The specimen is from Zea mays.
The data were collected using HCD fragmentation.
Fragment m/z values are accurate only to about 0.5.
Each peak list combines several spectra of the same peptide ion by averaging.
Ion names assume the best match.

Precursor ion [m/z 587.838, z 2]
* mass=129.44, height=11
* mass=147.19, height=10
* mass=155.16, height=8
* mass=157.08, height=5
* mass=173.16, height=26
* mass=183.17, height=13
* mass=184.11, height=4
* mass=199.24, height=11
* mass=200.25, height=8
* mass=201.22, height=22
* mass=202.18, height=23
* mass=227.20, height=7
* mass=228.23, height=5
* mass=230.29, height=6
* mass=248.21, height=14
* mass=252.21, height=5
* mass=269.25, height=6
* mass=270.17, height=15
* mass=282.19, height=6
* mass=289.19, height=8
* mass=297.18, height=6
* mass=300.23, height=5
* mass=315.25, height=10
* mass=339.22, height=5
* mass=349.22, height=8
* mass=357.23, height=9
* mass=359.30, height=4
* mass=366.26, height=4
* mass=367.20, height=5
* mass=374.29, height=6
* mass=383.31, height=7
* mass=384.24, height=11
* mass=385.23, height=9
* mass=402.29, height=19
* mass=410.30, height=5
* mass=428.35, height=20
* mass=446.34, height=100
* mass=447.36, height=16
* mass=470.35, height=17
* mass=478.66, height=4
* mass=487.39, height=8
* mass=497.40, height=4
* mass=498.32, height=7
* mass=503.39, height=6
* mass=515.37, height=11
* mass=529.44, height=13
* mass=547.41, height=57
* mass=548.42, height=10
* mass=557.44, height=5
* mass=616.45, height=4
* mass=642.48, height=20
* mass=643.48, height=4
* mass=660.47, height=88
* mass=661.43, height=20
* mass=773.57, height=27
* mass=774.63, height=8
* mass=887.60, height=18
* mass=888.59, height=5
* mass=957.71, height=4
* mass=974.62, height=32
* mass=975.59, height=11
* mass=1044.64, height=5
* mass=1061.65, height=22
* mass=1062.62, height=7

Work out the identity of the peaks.
y1 = 147.19; y2 = 248.21; y3 = 349.22; y4 = 446.34; y5 = 547.41; y6 = 660.47; y7 = 773.57; y8 = 887.60; y9 = 974.62; y10 = 1061.65; b2 = 201.22; b4 = 402.29; b5 = 515.37; y2-H2O = 230.29; y4-H2O = 428.35; y5-H2O = 529.44; y6-H2O = 642.48; y10-NH3 = 1044.64; b2-H2O = 183.17; b3-H2O = 270.17; b4-H2O = 384.24; b5-H2O = 497.40; b5-NH3 = 498.32; a2 = 173.16; a4 = 374.29; a5 = 487.39; y4 iso1 = 447.36; y5 iso1 = 548.42; y6 iso1 = 661.43; y7 iso1 = 774.63; y8 iso1 = 888.59; y9 iso1 = 975.59; y10 iso1 = 1062.62

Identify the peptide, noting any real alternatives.
1. LSSNILTPTTK | 0.99

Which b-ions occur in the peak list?
b2, b4 and b5.

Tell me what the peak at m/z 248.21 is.
The m/z 248.21 peak is y2, meaning the last 2 residues (TK), charge 1+.

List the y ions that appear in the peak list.
y1, y2, y3, y4, y5, y6, y7, y8, y9 and y10.